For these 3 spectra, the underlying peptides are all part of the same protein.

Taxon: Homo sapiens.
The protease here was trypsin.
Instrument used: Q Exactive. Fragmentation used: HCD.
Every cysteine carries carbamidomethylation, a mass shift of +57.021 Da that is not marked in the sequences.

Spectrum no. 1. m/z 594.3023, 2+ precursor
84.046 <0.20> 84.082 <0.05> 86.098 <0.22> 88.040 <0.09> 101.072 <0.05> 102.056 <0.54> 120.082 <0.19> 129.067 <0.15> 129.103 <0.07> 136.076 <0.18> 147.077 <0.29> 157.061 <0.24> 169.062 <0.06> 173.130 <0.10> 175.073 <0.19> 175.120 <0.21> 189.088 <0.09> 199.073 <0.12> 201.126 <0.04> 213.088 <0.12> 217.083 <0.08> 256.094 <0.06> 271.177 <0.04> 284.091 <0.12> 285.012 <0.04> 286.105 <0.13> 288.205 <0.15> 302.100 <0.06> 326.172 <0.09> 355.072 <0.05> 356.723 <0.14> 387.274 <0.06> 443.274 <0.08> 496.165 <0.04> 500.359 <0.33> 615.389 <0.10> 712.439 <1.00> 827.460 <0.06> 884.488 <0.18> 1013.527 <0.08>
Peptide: SSEGDPDLVLR
Probability correct: 99%
Runners-up: none
Annotated peaks: y1 (175.120); y2 (288.205); y3 (387.274); y4 (500.359); y5 (615.389); y6 (712.439); y6++ (356.723); y7 (827.460); y8 (884.488); y9 (1013.527); b2 (175.073); y2-NH3 (271.177); b2-H2O (157.061); b3-H2O (286.105); a2 (147.077); internal-SE-CO (189.088); internal-SE-H2O (199.073); internal-DP (213.088); internal-SE (217.083); internal-EGD-H2O (284.091); internal-EGD (302.100); internal-PDL (326.172); immonium E-H2O (84.046); immonium L/I (86.098); immonium D (88.040); immonium E (102.056)

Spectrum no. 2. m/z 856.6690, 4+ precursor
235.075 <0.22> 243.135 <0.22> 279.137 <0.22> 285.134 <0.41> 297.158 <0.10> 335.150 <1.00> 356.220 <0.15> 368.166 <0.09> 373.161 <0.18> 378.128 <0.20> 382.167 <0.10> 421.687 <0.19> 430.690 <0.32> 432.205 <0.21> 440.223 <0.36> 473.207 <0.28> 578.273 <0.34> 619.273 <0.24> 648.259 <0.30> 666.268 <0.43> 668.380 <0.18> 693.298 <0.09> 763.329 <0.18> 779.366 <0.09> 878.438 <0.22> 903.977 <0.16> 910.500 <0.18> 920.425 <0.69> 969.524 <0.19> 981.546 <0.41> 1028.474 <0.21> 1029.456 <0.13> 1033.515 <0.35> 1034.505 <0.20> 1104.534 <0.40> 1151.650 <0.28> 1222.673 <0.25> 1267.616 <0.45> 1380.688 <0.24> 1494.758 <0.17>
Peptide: FHFM(ox)SPPPAQSM(ox)VQALELLYALGGLDKDCR
Probability correct: 99%
Runners-up: none
Annotated peaks: y2 (335.150); y4 (578.273); y5 (693.298); y8 (920.425); y9 (1033.515); y10 (1104.534); y11 (1267.616); y12 (1380.688); y16++ (903.977); b2 (285.134); b3 (432.205); b5 (666.268); b6 (763.329); b6++ (382.167); b7++ (430.690); b9 (1028.474); b5-H2O (648.259); b6-H2O++ (373.161); b7-H2O++ (421.687); internal-M(ox)S (235.075); internal-LE (243.135); internal-PAQ (297.158); internal-LEL (356.220)

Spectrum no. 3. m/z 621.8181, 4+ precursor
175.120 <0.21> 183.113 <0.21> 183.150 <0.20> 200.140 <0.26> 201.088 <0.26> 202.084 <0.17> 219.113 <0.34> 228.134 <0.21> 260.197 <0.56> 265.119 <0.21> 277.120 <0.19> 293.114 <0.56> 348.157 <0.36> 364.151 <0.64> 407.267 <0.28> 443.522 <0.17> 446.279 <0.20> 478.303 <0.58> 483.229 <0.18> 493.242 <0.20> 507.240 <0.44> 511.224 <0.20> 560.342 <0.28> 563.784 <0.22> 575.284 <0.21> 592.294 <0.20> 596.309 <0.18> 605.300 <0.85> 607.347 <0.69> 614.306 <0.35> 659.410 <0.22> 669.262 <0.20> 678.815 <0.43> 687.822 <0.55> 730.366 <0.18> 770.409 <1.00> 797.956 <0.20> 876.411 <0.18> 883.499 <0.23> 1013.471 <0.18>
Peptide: KFAVEEGDHLTM(ox)LNIYEAFIK
Probability correct: 99%
Runners-up: none
Annotated peaks: y2 (260.197); y3 (407.267); y4 (478.303); y5 (607.347); y6 (770.409); y7 (883.499); b4 (446.279); b8 (876.411); b9 (1013.471); b9++ (507.240); b10++ (563.784); b11++ (614.306); b12++ (687.822); b11-H2O++ (605.300); b12-H2O++ (678.815); internal-LN-CO (200.140); internal-EA (201.088); internal-FA (219.113); internal-LN (228.134); internal-YE-CO (265.119); internal-YE (293.114); internal-EAF (348.157); internal-YEA (364.151); internal-YEAF (511.224)

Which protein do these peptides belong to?
Probable ATP-dependent RNA helicase DHX35 (DHX35, Q9H5Z1).

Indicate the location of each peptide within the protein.
FHFMSPPPAQSMVQALELLYALGGLDKDCR (445-474), KFAVEEGDHLTMLNIYEAFIK (537-557), SSEGDPDLVLR (598-608).

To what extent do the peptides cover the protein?
They cover 62 of 703 residues (9%).